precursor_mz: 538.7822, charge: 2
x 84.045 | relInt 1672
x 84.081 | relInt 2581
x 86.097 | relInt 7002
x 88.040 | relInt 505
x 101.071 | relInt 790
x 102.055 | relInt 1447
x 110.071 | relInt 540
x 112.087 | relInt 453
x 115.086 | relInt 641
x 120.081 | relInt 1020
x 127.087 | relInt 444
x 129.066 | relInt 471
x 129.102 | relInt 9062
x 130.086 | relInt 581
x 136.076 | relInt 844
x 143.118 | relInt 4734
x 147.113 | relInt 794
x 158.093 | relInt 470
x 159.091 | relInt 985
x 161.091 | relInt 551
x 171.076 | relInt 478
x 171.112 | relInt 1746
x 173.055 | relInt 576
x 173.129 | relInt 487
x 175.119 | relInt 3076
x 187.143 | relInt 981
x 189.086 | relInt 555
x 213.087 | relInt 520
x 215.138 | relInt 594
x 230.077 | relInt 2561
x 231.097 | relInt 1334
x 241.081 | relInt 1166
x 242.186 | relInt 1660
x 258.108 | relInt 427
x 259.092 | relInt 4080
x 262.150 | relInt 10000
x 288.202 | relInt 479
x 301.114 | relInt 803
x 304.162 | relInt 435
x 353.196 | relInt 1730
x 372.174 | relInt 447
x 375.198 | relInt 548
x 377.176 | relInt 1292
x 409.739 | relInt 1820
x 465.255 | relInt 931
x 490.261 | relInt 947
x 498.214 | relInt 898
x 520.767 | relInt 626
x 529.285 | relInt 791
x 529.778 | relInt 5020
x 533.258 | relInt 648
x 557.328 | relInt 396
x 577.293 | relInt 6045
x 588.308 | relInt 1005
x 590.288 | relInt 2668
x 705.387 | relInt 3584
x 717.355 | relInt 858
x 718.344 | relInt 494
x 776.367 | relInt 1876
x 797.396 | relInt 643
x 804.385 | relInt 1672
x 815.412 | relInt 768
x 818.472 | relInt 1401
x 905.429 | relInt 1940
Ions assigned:
y1 175.119
y2 262.150
y3 377.176
y4 490.261
y5 577.293
y6 705.387
y6^2 353.196
y7 818.472
y7^2 409.739
b2 259.092
b3 372.174
b7 815.412
y1-NH3 158.093
y8-H2O^2 465.255
b2-H2O 241.081
b7-H2O 797.396
a1 102.055
a2 231.097
precursor-H2O^2 529.778
internal IK 242.186
imm. E-H2O 84.045
imm. K-NH3 84.081
imm. L/I 86.097
imm. R-NH3 112.087
ID: EQ[Deamidated]IKSLN[Deamidated]SR
Assignment confidence: very high, 98%
Modifications: deamidation on Q2 and deamidation on N7 | Mass error: -1.0 ppm | Cleavages seen: 7 of 8 | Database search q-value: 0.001

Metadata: Organism of origin: Homo sapiens. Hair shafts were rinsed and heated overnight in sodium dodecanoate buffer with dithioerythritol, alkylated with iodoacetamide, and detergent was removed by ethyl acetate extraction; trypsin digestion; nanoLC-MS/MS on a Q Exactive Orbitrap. Proteolysis: trypsin. Instrument and fragmentation method: Q Exactive, HCD.